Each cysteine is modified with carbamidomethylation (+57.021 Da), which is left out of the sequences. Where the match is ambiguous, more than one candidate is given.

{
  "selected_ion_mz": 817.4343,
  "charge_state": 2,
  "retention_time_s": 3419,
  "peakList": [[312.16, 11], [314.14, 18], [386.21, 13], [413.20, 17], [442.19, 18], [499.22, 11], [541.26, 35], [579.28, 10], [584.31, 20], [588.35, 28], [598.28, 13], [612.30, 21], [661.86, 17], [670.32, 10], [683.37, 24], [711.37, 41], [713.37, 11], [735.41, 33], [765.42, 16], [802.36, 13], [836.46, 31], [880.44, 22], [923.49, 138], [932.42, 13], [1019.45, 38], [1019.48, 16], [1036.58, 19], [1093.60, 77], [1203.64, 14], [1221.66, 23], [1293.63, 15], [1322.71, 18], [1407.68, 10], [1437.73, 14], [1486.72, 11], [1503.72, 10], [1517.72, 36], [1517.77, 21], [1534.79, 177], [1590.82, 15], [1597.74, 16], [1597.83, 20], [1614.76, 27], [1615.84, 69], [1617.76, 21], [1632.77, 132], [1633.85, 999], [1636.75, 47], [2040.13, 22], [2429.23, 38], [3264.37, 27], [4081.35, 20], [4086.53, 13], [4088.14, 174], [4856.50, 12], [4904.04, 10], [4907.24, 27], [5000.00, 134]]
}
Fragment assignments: 312.16 (b3+) | 314.14 (internal PDT) | 413.20 (b4+) | 442.19 (internal PDTQ) | 541.26 (b5+) | 588.35 (y5+) | 598.28 (b6+) | 612.30 (internal PDTQGI) | 661.86 (y12++) | 683.37 (a7+) | 711.37 (b7+) | 735.41 (y6+) | 836.46 (y7+) | 923.49 (y8+) | 1036.58 (y9+) | 1093.60 (y10+) | 1203.64 (y11-H2O+) | 1221.66 (y11+) | 1322.71 (y12+) | 1437.73 (y13+) | 1517.77 (y14-NH3+) | 1534.79 (y14+) | 1633.85 (parent+)
Peptide candidates:
  VPDTQGISTFTALQR, probability 99%
Calculated mass: 1632.8471 Da
Precursor error: +4.2 ppm
Intensity explained: 62%
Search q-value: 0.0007
Precursor neutral mass: 1632.854 Da
Residues the ladder does not order: T11-R15

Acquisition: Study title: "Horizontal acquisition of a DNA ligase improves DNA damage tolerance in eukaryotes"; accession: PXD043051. Source organism: Adineta vaga. Digest: trypsin. The measurements were made on timsTOF Pro.